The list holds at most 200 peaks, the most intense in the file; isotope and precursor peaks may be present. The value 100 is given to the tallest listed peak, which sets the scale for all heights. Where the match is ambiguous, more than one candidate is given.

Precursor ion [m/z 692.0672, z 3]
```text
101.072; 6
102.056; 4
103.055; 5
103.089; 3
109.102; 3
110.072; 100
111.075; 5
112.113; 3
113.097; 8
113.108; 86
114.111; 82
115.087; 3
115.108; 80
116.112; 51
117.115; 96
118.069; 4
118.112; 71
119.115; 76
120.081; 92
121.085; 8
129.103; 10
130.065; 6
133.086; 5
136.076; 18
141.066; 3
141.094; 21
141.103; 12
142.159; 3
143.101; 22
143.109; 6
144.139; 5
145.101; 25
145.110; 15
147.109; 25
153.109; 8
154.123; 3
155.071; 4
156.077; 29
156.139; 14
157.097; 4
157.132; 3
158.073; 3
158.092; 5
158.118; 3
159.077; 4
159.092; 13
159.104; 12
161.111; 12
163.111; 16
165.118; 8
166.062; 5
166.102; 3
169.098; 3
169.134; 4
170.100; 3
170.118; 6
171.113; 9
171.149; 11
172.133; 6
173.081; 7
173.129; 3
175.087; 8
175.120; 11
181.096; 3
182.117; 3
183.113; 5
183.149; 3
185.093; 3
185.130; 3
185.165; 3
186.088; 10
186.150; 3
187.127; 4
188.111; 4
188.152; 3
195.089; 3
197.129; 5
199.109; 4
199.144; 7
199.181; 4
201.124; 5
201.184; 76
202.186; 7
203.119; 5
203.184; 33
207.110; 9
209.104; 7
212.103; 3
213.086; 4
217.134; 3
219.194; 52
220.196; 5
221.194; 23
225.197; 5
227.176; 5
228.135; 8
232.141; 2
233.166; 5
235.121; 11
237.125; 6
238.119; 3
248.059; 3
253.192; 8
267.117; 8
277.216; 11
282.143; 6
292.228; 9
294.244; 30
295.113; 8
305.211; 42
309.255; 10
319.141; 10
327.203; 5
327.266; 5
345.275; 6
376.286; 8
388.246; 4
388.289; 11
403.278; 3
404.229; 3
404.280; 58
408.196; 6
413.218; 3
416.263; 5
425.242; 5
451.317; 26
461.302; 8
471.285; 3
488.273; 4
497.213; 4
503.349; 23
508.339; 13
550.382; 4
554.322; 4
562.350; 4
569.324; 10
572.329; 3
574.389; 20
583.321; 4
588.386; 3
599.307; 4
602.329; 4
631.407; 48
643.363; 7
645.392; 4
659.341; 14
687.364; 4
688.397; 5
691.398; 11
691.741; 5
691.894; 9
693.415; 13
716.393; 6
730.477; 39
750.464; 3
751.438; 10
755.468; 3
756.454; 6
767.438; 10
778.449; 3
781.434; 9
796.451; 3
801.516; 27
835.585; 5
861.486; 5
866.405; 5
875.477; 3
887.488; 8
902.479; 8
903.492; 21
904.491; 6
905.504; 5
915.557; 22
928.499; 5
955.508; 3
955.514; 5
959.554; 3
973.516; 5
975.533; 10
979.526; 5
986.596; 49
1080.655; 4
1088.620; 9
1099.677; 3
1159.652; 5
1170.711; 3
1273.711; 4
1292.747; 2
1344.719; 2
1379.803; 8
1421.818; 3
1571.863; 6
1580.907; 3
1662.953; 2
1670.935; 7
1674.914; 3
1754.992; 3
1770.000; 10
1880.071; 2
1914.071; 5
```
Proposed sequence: [+304.2054]-VVAGVANALAH[+15.9949]K[+304.2054]YH
Confidence in the match: more likely than not
Fragment annotation: 110.07 (immonium H) | 111.08 (immonium H isotope) | 113.11 (reporter ion) | 114.11 (reporter ion) | 115.11 (reporter ion) | 116.11 (reporter ion) | 117.12 (reporter ion) | 118.11 (reporter ion) | 119.12 (reporter ion) | 136.08 (immonium Y) | 156.08 (y1) | 228.14 (int(VAG)) | 305.21 (whole tag) | 319.14 (y2) | 327.20 (int(VAGV)) | 376.29 (a1) | 404.28 (b1) | 488.27 (y5 2+) | 503.35 (b2) | 574.39 (b3) | 631.41 (b4) | 730.48 (b5) | 751.44 (y3) | 801.52 (b6) | 915.56 (b7) | 975.53 (y5) | 986.60 (b8) | 1088.62 (y6) | 1099.68 (b9) | 1159.65 (y7) | 1170.71 (b10) | 1571.86 (y12) | 1670.94 (y13)

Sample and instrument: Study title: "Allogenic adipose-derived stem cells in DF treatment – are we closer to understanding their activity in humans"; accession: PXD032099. Organism: Homo sapiens. Recorded for this sample: material: wound scraping; clinical group: neuropathic diabetic foot ulcer. Digestion protease: trypsin. The experiment used Q Exactive as its mass spectrometer. These are deconvoluted peaks, so an ion of higher charge, the precursor included, can appear at its 1+ m/z.